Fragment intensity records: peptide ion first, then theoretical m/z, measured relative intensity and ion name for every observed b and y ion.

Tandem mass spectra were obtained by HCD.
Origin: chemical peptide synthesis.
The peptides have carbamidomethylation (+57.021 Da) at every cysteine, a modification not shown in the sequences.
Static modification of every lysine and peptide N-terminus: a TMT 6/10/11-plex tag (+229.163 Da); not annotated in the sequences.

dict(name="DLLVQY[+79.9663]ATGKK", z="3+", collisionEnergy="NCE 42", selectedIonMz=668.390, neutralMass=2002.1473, masses=[345.197,571.365,458.281,670.434,376.276,798.492,395.781,446.305,481.824,790.555,716.902,891.603,962.640,367.270,603.338,773.444,829.986,1041.522,814.447,1112.559,1205.670], heights=[999,839,689,410,360,190,160,120,100,100,90,90,80,50,50,40,40,40,30,30,30], annotation=["b(1)","b(3)","b(2)","b(4)","y(1)","b(5)","y(3)++","y(4)++","y(5)++","y(3)","y(8)++","y(4)","y(5)","y(2)++","y(6)++","y(9)++","y(10)++","b(6)","b(10)++","b(7)","y(6)"])

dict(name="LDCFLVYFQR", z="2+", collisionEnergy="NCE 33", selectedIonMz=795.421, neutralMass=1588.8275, masses=[458.281,977.533,175.119,1132.561,878.464,765.380,343.254,1247.588,1140.596,613.309,618.312,712.378,825.462,450.246,972.530,1287.665,1415.723,303.178], heights=[999,699,589,559,549,380,370,250,240,210,170,140,140,120,100,100,70,60], annotation=["b(2)","b(6)","y(1)","y(8)","b(5)","b(4)","b(1)","y(9)","b(7)","y(4)","b(3)","y(5)","y(6)","y(3)","y(7)","b(8)","b(9)","y(2)"])

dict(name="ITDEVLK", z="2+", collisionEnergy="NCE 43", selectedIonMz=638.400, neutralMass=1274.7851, masses=[376.276,559.329,343.254,688.371,489.360,787.440,717.471,933.545,588.428,444.302,900.524,832.498], heights=[999,839,709,689,539,330,260,230,220,160,130,90], annotation=["y(1)","b(3)","b(1)","b(4)","y(2)","b(5)","y(4)","y(6)","y(3)","b(2)","b(6)","y(5)"])

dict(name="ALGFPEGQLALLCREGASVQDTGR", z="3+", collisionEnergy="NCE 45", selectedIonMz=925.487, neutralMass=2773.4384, masses=[333.188,618.381,301.207,471.313,175.119,414.291,1029.557,890.433,844.477,901.498,232.140,448.215,1019.475,762.374,576.274,675.342,965.992,1142.641,1213.678,833.411,1079.039,668.307,1050.559,1237.626], heights=[999,889,749,729,430,370,230,180,140,120,100,90,90,60,40,40,40,40,40,30,30,10,10,10], annotation=["y(3)","b(4)","b(1)","b(3)","y(1)","b(2)","b(8)","y(9)","b(6)","b(7)","y(2)","y(4)","y(10)","y(7)","y(5)","y(6)","y(18)++","b(9)","b(10)","y(8)","y(20)++","y(12)++","b(18)++","y(23)++"])

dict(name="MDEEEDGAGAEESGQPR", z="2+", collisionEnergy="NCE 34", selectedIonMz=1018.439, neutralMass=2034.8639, masses=[1058.486,978.392,476.238,544.284,605.280,272.172,361.211,734.323,673.326,863.365,1173.513,1560.641,1106.451,930.428,1302.556,1363.552,1001.465,1163.472,1234.510,1492.595,1431.598,457.252,873.406,1035.414,1675.668,175.119,802.369,400.230], heights=[999,769,529,220,190,170,170,170,140,140,130,120,110,100,100,90,80,80,80,80,60,50,50,50,50,40,40,30], annotation=["y(11)","b(6)","b(2)","y(5)","b(3)","y(2)","b(1)","b(4)","y(6)","b(5)","y(12)","y(15)","b(8)","y(9)","y(13)","b(11)","y(10)","b(9)","b(10)","b(12)","y(14)","y(4)","y(8)","b(7)","y(16)","y(1)","y(7)","y(3)"])

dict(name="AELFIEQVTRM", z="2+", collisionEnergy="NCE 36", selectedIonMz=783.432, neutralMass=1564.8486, masses=[690.402,430.250,803.486,543.334,301.207,634.334,932.529,708.906,1023.529,1060.588,1136.613,763.377,876.461,1265.656,407.207,506.276,306.159,1159.656,1260.704,150.058], heights=[999,889,629,579,569,539,539,370,340,290,290,220,200,170,110,100,90,80,60,20], annotation=["b(4)","b(2)","b(5)","b(3)","b(1)","y(5)","b(6)","b(10)++","y(8)","b(7)","y(9)","y(6)","y(7)","y(10)","y(3)","y(4)","y(2)","b(8)","b(9)","y(1)"])

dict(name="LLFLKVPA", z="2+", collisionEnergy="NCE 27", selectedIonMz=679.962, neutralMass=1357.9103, masses=[586.912,537.378,343.254,456.338,903.586,1016.671,643.434,187.108,603.407,716.491,756.518,635.439,1172.817], heights=[999,130,80,80,50,50,40,30,30,30,30,10,10], annotation=["b(6)++","b(5)++","b(1)","b(2)","y(6)","y(7)","y(4)","y(2)","b(3)","b(4)","y(5)","b(7)++","b(6)"])